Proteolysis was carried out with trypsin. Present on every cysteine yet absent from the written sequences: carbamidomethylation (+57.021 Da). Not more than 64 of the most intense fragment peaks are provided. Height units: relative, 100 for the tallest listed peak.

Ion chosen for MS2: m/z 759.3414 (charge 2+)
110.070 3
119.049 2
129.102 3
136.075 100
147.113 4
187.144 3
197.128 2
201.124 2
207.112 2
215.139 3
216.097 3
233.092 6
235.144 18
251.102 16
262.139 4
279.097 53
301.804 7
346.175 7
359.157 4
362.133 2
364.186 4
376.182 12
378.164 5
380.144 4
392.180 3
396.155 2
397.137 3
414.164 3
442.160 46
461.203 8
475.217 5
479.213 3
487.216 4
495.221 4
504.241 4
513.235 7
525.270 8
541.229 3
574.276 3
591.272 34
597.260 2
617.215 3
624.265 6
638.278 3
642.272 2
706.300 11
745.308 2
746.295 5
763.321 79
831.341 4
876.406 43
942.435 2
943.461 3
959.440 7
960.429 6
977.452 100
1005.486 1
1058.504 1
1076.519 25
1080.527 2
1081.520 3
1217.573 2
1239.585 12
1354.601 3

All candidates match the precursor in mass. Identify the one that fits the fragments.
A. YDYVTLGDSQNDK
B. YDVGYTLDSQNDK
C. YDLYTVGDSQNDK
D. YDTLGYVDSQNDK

A, i.e. YDYVTLGDSQNDK.

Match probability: 0.99
Annotation: 129.10 [y1-H2O] | 136.08 [immonium Y] | 147.11 [y1] | 187.14 [int TL-CO] | 197.13 [int TL-H2O] | 201.12 [int VT] | 215.14 [int TL] | 216.10 [int SQ] | 251.10 [a2] | 262.14 [y2] | 279.10 [b2] | 346.18 [int YVT-H2O] | 359.16 [y3-NH3] | 364.19 [int YVT] | 376.18 [y3] | 378.16 [int DYV] | 414.16 [a3] | 442.16 [b3] | 479.21 [int DYVT] | 487.22 [y4-NH3] | 504.24 [y4] | 513.24 [a4] | 541.23 [b4] | 591.27 [y5] | 624.27 [b5-H2O] | 642.27 [b5] | 706.30 [y6] | 745.31 [y7-H2O] | 746.30 [y7-NH3] | 763.32 [y7] | 876.41 [y8] | 959.44 [y9-H2O] | 960.43 [y9-NH3] | 977.45 [y9] | 1058.50 [y10-H2O] | 1076.52 [y10] | 1239.59 [y11] | 1354.60 [y12]